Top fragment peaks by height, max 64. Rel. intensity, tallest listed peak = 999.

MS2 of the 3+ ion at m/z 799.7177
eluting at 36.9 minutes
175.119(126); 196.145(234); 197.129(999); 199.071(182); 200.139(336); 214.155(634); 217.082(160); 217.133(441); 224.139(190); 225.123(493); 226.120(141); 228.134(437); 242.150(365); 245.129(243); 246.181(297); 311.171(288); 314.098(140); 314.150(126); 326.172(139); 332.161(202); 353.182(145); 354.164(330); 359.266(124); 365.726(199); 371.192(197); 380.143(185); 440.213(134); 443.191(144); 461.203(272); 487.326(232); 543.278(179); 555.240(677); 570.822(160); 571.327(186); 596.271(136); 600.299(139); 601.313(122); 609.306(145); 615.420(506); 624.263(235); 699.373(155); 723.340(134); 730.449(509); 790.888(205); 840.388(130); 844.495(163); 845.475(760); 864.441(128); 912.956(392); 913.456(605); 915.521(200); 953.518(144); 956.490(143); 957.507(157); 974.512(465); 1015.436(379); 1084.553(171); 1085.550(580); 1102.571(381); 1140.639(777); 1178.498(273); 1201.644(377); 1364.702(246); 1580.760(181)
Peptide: QLESDPFSEYVQEN(+0.98)DKGAIVK 0.99
Elemental formula: C105H161N25O39
Residues whose order the peaks leave open: Q1-L2, S4-D5, S8-E9, G17-A18, V20-K21
Peak annotations: 199.071 = int. ES-H2O; 200.139 = int. VQ-CO; 214.155 = a2+; 217.082 = int. ES; 217.133 = int. PF-CO; 224.139 = b2-H2O+; 225.123 = b2-NH3+; 228.134 = int. VQ; 242.150 = b2+; 245.129 = int. PF; 246.181 = y2+; 314.150 = int. PFS-H2O; 332.161 = int. PFS; 353.182 = b3-H2O+; 354.164 = b3-NH3+; 359.266 = y3+; 365.726 = y7++; 371.192 = b3+; 380.143 = int. SEY; 440.213 = b4-H2O+; 461.203 = int. PFSE; 487.326 = y5+; 543.278 = y10-NH3++; 555.240 = b5-H2O+; 615.420 = y6+; 624.263 = int. PFSEY; 730.449 = y7+; 790.888 = y14++; 845.475 = y8+; 864.441 = y15++; 912.956 = y16++; 913.456 = y16++ 13C; 956.490 = y9-H2O+; 974.512 = y9+; 1015.436 = b9-H2O+; 1084.553 = y10-H2O+; 1085.550 = y10-NH3+; 1102.571 = y10+; 1178.498 = b10-H2O+; 1201.644 = y11+; 1364.702 = y12+; 1580.760 = y14+

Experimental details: The digestion used trypsin. Mass spectrometer: Q Exactive.